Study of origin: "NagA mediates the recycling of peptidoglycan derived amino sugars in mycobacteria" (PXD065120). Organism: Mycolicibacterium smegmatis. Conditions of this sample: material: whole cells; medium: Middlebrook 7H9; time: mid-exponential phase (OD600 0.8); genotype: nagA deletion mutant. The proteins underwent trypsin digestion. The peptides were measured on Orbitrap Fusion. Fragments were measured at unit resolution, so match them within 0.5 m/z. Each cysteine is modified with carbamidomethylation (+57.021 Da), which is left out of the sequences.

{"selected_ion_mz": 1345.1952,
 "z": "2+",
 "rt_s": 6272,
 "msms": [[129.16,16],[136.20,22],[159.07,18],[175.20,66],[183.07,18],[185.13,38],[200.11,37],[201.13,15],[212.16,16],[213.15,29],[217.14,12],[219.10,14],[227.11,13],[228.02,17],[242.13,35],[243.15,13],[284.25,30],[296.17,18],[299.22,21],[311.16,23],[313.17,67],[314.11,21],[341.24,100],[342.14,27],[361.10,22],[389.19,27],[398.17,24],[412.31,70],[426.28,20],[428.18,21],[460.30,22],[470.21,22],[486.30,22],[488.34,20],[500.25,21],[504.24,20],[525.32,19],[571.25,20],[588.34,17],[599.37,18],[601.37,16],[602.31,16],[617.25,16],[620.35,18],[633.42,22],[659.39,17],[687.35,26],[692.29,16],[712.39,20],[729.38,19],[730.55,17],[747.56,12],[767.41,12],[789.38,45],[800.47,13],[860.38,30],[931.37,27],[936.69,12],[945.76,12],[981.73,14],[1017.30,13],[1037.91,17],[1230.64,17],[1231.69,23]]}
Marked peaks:
mz,ion
175.20,y1
504.24,y4
633.42,y5
789.38,y7
860.38,y8
931.37,y9
1230.64,y12
945.76,y18²⁺
213.15,b2
341.24,b3
412.31,b4
525.32,b5
729.38,b7
800.47,b8
486.30,y4-H2O
712.39,b7-NH3
185.13,a2
313.17,a3
136.20,immonium Y
What it could be: {"VLQAIGFAPNVEGYGLEAAGVELTDR": "99%"}
Modifications: none | Theoretical neutral mass: 2688.3759 Da | Mass error: -0.0 ppm | Matched intensity: 43% | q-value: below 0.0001 | Protein match: Dihydrolipoyl dehydrogenase (lpd, I7FX95) | Position in protein: 263-288